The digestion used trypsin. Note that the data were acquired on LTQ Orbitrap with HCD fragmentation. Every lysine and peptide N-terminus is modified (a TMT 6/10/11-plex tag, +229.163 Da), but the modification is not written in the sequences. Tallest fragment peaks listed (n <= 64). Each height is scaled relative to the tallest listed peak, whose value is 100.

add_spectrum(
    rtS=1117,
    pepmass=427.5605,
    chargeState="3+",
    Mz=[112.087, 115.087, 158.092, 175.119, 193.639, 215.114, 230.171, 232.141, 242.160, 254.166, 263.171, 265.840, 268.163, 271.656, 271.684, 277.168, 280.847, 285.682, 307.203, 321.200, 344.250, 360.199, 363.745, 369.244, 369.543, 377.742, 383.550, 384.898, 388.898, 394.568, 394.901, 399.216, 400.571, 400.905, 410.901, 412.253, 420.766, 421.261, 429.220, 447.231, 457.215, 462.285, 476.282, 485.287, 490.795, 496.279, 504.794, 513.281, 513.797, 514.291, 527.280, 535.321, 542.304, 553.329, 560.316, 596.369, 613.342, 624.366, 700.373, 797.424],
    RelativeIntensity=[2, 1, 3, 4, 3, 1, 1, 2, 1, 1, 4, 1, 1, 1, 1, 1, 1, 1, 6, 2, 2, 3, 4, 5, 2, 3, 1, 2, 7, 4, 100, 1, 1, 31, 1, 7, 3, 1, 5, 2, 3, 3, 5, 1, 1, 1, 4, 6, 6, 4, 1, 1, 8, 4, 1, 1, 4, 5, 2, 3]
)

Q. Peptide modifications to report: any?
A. Yes, it bears phosphorylation on S6.

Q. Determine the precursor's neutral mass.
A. The expression (m/z − 1.00728) × 3 evaluates to 1279.660 Da.

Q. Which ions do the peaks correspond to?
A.
175.119,y1
232.141,y2
360.199,y3
193.639,b1(2+)
285.682,b3(2+)
321.200,b4(2+)
377.742,b5(2+)
158.092,y1-17
215.114,y2-17
429.220,y4-98
542.304,y5-98
271.656,y5-98(2+)
613.342,y6-98
700.373,y7-98
797.424,y8-98
399.216,y8-98(2+)
553.329,b3-17
277.168,b3-17(2+)
624.366,b4-17
412.253,b6-98(2+)
476.282,b7-98(2+)
504.794,b8-98(2+)
394.901,parent-98(3+)
112.087,imm(R-17)
230.171,tag ion

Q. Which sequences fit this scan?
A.
#1 RPSALS(ph)QGR: 99%

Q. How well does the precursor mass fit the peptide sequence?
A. Compared with the calculated m/z (427.5606), the error amounts to -0.3 ppm.

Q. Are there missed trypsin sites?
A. No missed cleavages.